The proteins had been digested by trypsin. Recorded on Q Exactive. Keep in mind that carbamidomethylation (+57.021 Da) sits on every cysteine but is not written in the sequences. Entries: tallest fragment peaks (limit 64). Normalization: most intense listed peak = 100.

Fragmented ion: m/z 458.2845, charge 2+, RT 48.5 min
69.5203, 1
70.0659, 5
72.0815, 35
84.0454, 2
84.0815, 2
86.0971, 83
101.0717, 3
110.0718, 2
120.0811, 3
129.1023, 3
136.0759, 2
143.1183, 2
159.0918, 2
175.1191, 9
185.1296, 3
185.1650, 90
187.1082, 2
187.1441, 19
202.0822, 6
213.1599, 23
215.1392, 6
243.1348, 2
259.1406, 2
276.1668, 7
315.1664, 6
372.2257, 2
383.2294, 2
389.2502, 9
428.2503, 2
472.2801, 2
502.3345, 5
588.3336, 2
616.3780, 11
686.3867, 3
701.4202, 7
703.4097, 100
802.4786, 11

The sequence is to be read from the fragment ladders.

Precursor record: m/z 458.2845 | charge 2+ | neutral mass 914.554 Da.

Start at 19.018 (water plus a proton) and follow the y series from the C-terminus:
y1 175.1191: +156.1013 = R
y2 276.1668: +101.0477 = T
y3 389.2502: +113.0834 = L/I
y4 502.3345: +113.0843 = L/I
y5 616.3780: +114.0435 = N
y6 703.4097: +87.0317 = S
y7 802.4786: +99.0689 = V
End of the y ladder to MH+: 113.08 = L/I

matched_peptide = LVSNLITR; calculated_mass = 914.555 Da. The ladders do not distinguish L from I.

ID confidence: secure, 99%
Matched peaks:
175.12: y1
276.17: y2
389.25: y3
502.33: y4
616.38: y5
703.41: y6
802.48: y7
213.16: b2
259.14: y2-NH3
372.23: y3-NH3
686.39: y6-NH3
185.17: a2
187.11: internal VS
187.14: internal IT-CO
202.08: internal SN
215.14: internal IT
315.17: internal SNL
428.25: internal SNLI
72.08: immonium V
86.10: immonium L/I